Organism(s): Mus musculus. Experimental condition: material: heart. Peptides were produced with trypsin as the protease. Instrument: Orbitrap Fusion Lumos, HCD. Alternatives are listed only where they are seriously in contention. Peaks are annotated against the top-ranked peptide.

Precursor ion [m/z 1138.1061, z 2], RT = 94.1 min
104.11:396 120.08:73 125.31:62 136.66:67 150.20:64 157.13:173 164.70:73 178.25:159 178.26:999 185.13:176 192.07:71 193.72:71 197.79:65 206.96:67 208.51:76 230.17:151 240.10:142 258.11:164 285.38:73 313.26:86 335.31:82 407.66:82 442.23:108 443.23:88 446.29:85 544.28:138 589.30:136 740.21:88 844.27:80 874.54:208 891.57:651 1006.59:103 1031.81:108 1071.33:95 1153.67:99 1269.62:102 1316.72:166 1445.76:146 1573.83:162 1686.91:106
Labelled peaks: 891.57 [y5], 1006.59 [y6], 1153.67 [y7], 1316.72 [y8], 1445.76 [y9], 1573.83 [y10], 1686.91 [y11], 185.13 [b2], 442.23 [b4], 589.30 [b5], 1269.62 [b10], 874.54 [y5-NH3], 157.13 [a2], 120.08 [immonium F]
Possible identities:
* ALEQFLQEYFDGNLK(tmtpro)R (near certain, 99%)
Modifications: a TMTpro tag on K15
Elemental formula: C98[13C]7H160N24[15N]2O30
Intensity explained: 40%
Measured neutral mass: 2274.198 Da
Order taken from the database: A1-L2, E3-Q4, G12-R16